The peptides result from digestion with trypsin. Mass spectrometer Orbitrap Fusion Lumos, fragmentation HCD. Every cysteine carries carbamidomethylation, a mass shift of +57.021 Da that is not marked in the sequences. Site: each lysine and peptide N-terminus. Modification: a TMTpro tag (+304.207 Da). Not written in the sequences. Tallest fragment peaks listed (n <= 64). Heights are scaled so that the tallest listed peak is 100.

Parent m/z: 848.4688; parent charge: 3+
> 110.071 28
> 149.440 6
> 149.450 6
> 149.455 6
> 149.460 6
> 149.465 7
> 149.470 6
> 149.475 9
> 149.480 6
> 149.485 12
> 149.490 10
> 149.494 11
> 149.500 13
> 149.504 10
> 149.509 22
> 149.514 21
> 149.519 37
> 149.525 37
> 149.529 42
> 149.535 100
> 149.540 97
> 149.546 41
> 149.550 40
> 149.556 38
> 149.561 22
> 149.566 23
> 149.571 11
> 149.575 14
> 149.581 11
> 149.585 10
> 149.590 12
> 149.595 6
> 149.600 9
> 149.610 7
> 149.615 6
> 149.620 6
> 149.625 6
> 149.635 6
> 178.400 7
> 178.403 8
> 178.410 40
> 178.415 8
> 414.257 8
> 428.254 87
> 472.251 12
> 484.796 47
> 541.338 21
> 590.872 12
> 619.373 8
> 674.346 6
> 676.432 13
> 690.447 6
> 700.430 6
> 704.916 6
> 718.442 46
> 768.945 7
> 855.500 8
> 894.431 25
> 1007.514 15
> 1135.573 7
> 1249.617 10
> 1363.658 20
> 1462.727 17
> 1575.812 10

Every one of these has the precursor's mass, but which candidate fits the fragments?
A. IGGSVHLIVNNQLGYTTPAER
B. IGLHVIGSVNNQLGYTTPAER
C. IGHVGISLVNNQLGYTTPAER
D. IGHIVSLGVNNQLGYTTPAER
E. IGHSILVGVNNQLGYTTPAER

Answer: A

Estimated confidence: secure
What each peak is: {"y4": 472.25, "y6": 674.35, "y8": 894.43, "y9": 1007.51, "y10": 1135.57, "y11": 1249.62, "y12": 1363.66, "y13": 1462.73, "y14": 1575.81, "b4": 619.37, "b5": 718.44, "b6": 855.50, "b6++": 428.25, "b7++": 484.80, "b8++": 541.34, "b9++": 590.87, "b11++": 704.92, "b12++": 768.95, "b5-H2O": 700.43, "a5": 690.45, "imm H": 110.07}